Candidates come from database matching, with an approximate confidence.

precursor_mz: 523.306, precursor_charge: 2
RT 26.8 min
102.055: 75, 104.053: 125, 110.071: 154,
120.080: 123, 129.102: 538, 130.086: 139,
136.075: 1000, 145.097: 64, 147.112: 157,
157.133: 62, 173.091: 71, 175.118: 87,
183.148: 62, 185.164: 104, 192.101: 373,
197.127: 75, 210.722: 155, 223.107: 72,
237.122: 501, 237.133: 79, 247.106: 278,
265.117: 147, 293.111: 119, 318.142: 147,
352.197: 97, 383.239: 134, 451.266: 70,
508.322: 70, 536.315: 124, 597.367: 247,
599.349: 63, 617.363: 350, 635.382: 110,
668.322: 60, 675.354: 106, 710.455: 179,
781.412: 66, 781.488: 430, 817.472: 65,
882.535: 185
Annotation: 110.071 -> imm. H, 129.102 -> y1-H2O, 130.086 -> y1-NH3, 136.075 -> imm. Y, 145.097 -> internal TA-CO, 147.112 -> y1, 173.091 -> internal TA, 237.122 -> a2, 237.133 -> internal HV, 247.106 -> b2-H2O, 265.117 -> b2, 318.142 -> b3-H2O, 352.197 -> internal TLH, 383.239 -> y3, 451.266 -> internal TLHV, 597.367 -> y5, 710.455 -> y6, 781.488 -> y7, 882.535 -> y8
Best match: YTAITLHVK - 99%
Molecular formula: C49H80N12O13; Matched intensity: 65%; Backbone bonds with an ion: 6 of 8; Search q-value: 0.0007; Protein match: Protocadherin-like protein (LOC116305383, A0A6P8IZC5); Protein positions: 3876-3884; Specificity: one end was not made by the enzyme

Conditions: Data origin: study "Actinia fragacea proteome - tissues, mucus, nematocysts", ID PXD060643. The biological source of the sample is Actinia fragacea. Conditions of this sample: extract: SDT buffer protein extract, trypsin digest. The protein sample was treated with trypsin for digestion. Which instrument? Q Exactive HF.